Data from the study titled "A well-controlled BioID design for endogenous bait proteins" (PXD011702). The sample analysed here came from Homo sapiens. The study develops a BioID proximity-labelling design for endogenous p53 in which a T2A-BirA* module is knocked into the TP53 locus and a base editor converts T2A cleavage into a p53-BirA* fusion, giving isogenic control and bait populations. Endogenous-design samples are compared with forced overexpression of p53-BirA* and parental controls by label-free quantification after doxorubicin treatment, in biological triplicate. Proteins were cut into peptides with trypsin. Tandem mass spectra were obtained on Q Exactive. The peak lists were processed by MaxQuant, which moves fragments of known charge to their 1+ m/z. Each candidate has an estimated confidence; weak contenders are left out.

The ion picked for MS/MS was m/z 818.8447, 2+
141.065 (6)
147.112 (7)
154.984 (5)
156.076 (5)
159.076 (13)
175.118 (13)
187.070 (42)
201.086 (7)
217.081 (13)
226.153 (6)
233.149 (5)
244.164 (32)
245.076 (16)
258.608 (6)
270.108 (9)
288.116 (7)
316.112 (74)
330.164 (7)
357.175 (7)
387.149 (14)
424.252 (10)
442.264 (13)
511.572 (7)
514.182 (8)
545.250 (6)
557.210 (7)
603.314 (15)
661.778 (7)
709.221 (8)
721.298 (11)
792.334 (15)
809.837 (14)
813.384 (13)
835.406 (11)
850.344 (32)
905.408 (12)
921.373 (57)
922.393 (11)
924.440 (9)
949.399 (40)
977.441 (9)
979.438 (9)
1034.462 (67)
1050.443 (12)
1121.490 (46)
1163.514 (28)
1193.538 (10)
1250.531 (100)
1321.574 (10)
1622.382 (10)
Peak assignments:
147.112: y1 +K
244.164: y2 +P
442.264: y4 +PT
850.344: y5 +C[Glutathione]
921.373: y6 +A
1034.462: y7 +L
1250.531: y9 +SE
1321.574: y10 +A
187.070: b2 +AD
316.112: b3 +E
387.149: b4 +A
226.153: y2-H2O
424.252: y4-H2O
159.076: a2
288.116: a3
809.837: precursor-H2O^2
201.086: int EA
217.081: int SE
245.076: int DE
330.164: int SEL
Ranking:
- ADEASELAC[Glutathione]PTPK: probable
Formula: C65H105N17O28S2 | Mass error: -0.5 ppm | Bonds covered: 9 of 12 | Protein: Fatty acid synthase (FASN, P49327) | Species: Homo sapiens | Order not shown by the fragments: A1-D2, S5-E6, P10-T11